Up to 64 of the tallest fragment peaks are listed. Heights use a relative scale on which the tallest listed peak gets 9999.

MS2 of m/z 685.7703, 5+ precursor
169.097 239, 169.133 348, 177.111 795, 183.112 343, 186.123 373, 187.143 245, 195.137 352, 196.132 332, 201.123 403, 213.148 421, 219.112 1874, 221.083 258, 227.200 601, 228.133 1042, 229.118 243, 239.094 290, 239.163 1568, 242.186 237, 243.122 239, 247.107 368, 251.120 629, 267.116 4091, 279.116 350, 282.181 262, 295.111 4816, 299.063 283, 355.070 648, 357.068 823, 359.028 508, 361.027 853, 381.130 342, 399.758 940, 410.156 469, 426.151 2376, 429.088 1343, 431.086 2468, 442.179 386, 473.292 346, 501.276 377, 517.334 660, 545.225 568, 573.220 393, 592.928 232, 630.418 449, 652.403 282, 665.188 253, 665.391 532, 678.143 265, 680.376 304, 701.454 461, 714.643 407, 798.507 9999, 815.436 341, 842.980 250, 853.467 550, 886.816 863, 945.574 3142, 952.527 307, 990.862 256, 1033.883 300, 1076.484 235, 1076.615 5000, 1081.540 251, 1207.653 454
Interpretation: LNVEDPVTLEYITRFIAQLKQKYTQSNGR, 90%
Formula: C153H246N42O47
Intensity explained: 14%
Cleavages seen: 7 of 28
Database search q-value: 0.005
Source protein: Proteasome subunit alpha type-7-1 (Prosalpha4, P22769)
Marked peaks:
1081.540	y9
680.376	y17³⁺
1076.615	y18²⁺
815.436	y20³⁺
886.816	y22³⁺
228.133	b2
952.527	b16²⁺

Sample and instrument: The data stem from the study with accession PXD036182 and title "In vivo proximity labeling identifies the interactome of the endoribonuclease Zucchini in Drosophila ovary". Sample origin: Drosophila melanogaster. Recorded for this sample: material: ovary; extract: streptavidin-enriched biotinylated peptides. Protein cleavage by trypsin. Acquisition: HCD on Orbitrap Eclipse.